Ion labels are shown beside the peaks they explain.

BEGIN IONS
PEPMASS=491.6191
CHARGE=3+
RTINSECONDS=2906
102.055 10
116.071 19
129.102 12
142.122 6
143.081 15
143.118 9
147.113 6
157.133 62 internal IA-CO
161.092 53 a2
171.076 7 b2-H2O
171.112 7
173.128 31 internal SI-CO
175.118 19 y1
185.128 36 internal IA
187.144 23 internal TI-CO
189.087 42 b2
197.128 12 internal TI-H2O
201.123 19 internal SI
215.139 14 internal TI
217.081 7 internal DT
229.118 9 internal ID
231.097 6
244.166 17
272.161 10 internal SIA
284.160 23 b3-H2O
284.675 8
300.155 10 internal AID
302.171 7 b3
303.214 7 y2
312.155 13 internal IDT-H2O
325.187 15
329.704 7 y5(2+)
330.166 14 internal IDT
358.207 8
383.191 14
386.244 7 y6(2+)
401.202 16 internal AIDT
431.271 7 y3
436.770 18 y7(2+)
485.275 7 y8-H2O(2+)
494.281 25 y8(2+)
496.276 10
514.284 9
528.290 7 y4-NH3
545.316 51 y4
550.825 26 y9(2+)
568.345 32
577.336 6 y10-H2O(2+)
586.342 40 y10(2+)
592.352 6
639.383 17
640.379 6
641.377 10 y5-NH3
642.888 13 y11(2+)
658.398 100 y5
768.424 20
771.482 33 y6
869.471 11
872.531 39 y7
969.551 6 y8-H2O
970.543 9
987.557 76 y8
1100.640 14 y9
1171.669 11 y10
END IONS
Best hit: TSIAIDTIINQKR
ID confidence: 99%
Runners-up: none close
Theoretical neutral mass: 1471.8358 Da
Explained intensity: 78%
Cleavages seen: 11 of 12
Protein: ATP synthase F(1) complex subunit alpha, mitochondrial (Atp5f1a, Q03265)
Residues: 219-231
Species: Mus musculus
Order not shown by the fragments: T1-S2

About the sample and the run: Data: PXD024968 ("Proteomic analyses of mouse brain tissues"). The sample was taken from Mus musculus. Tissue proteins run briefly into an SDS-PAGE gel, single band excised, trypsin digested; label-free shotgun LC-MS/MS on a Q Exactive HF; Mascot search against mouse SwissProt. The enzyme used for digestion was trypsin. Setup: Q Exactive HF, HCD.